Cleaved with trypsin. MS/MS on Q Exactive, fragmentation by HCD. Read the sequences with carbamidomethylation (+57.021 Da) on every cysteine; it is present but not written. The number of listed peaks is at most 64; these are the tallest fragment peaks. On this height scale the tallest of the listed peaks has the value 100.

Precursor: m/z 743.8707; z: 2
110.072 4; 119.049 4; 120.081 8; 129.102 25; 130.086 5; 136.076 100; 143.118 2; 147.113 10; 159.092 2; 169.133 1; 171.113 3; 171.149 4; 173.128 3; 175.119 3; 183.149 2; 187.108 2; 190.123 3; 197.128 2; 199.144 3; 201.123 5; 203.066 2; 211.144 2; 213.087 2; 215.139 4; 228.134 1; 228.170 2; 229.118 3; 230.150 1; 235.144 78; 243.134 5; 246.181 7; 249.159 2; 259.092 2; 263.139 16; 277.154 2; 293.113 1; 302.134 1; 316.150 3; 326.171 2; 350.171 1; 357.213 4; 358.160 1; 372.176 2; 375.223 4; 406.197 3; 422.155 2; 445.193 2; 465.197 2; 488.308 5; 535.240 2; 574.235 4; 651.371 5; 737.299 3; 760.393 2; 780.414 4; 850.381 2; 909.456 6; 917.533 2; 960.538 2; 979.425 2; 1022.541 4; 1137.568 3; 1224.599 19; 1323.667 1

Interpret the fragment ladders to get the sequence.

Precursor record: m/z 743.8707 | charge 2+ | neutral mass 1485.727 Da.

y ladder, read from the C-terminal end, beginning with water plus a proton (19.018):
y1 147.113: +128.095 = K
y2 246.181: +99.068 = V
y3 375.223: +129.042 = E
y4 488.308: +113.085 = L/I
y5 651.371: +163.063 = Y
y6 780.414: +129.043 = E
y7 909.456: +129.042 = E
y8 1022.541: +113.085 = L/I
y9 1137.568: +115.027 = D
y10 1224.599: +87.031 = S
y11 1323.667: +99.068 = V
MH+ exceeds the last y ion by 163.07, corresponding to Y

Start at 1.007 (a proton) and follow the b series from the N-terminus:
b2 263.139: +262.132 = perhaps V + Y (order unknown)
b3 350.171: +87.032 = S
b4 465.197: +115.026 = D

The sequence assigned to this spectrum is YVSDLEEYLEVK, and its computed mass is 1485.724 Da. The ladders do not distinguish L from I.

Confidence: 0.99
Annotation: 129.102 = y_1-H2O, 130.086 = y_1-NH3, 136.076 = immonium Y, 147.113 = y_1, 187.108 = int. VS, 201.123 = int. DL-CO, 203.066 = int. SD, 215.139 = int. LE-CO, 228.170 = y_2-H2O, 229.118 = int. DL, 235.144 = a_2, 243.134 = int. LE, 246.181 = y_2, 249.159 = int. YL-CO, 259.092 = int. EE, 263.139 = b_2, 277.154 = int. YL, 293.113 = int. EY, 302.134 = int. VSD, 316.150 = int. SDL, 350.171 = b_3, 357.213 = y_3-H2O, 358.160 = int. DLE, 372.176 = int. LEE, 375.223 = y_3, 406.197 = int. EYL, 422.155 = int. EEY, 445.193 = int. SDLE, 465.197 = b_4, 488.308 = y_4, 535.240 = int. LEEY, 651.371 = y_5, 780.414 = y_6, 909.456 = y_7, 1022.541 = y_8, 1137.568 = y_9, 1224.599 = y_10, 1323.667 = y_11